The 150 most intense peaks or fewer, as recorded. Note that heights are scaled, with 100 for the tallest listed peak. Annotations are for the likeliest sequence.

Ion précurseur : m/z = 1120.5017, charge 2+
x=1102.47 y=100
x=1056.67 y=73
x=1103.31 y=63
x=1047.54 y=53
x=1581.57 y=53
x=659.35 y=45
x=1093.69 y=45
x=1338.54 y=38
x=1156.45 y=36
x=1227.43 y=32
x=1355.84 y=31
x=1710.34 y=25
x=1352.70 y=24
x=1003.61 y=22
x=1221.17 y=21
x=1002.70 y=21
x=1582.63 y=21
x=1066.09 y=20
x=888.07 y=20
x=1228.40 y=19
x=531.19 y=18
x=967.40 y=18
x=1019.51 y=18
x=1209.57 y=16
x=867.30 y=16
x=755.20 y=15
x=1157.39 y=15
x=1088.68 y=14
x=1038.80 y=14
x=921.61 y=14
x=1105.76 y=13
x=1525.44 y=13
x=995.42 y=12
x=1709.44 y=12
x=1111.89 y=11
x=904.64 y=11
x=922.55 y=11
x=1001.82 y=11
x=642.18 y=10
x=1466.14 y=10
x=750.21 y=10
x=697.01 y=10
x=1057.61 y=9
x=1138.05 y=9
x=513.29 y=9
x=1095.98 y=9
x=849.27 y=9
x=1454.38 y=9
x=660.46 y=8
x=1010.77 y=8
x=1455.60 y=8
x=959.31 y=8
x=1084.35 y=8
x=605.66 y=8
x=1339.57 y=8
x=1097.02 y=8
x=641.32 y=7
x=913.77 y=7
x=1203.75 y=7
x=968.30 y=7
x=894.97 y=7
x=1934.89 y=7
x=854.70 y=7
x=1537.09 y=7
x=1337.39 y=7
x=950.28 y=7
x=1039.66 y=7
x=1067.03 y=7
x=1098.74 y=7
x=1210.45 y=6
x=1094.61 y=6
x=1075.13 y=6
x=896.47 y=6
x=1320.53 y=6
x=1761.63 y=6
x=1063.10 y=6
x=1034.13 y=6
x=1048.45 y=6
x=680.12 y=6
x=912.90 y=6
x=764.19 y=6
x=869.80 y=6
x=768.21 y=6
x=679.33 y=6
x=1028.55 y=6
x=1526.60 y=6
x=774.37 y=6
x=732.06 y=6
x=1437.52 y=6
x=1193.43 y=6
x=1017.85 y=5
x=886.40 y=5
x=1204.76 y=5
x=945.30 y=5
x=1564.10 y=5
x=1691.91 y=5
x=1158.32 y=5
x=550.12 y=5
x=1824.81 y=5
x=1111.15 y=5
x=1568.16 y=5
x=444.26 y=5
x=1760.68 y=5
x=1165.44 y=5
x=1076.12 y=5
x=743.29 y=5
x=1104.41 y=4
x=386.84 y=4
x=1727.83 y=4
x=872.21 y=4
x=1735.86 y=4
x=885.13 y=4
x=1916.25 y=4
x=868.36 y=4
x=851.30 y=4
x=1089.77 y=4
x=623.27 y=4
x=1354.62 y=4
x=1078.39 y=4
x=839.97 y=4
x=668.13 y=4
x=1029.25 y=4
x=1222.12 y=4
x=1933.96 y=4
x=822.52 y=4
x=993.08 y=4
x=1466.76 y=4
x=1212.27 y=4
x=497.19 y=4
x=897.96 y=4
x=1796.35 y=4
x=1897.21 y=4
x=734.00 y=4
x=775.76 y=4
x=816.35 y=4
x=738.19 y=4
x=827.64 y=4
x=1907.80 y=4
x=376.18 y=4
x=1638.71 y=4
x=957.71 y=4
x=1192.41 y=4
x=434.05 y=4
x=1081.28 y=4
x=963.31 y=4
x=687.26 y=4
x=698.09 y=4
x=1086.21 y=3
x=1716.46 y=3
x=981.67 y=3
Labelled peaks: 444.26 y3 | 531.19 y4 | 659.35 y5 | 774.37 y6 | 1019.51 y8 | 1156.45 y9 | 1227.43 y10 | 1355.84 y11 | 1454.38 y12 | 1525.44 y13 | 1003.61 y17²⁺ | 1084.35 b10 | 1352.70 b12 | 1466.76 b13 | 1581.57 b14 | 1933.96 b17 | 967.40 b17²⁺ | 1047.54 b18²⁺ | 513.29 y4-H2O | 641.32 y5-H2O | 642.18 y5-NH3 | 1209.57 y10-H2O | 1338.54 y11-NH3 | 1824.81 y16-H2O | 768.21 b7-H2O | 867.30 b8-H2O | 995.42 b9-H2O | 687.26 a6 | 660.46 y5 iso1 | 868.36 b8-H2O iso1 | 1157.39 y9 iso1 | 1228.40 y10 iso1 | 1339.57 y11-NH3 iso1 | 1526.60 y13 iso1 | 1582.63 b14 iso1
Top candidate: SFYSTEAVQAHMNDKSHC[+57.0215]K (0.99)
PTMs: carbamidomethylation on C18 | Calculated mass: 2238.9786 Da | Bond coverage: 14 of 18 | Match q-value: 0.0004 | Source protein: Cytoplasmic 60S subunit biogenesis factor ZNF622 (ZNF622, Q969S3) | Measured neutral mass: 2238.989 Da | Residues whose order the peaks leave open: S1-F2, Y3-E6

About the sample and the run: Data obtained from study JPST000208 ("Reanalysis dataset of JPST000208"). The sample analysed here came from Homo sapiens. Sample conditions: material: cultured cells; health: colorectal cancer; mixed cell lines: SW480 (non-metastatic) and SW620 (metastatic). Digestion was done with trypsin. Mass spectrometer: LTQ Orbitrap Velos. Expect fragment mass errors of up to 0.5 m/z.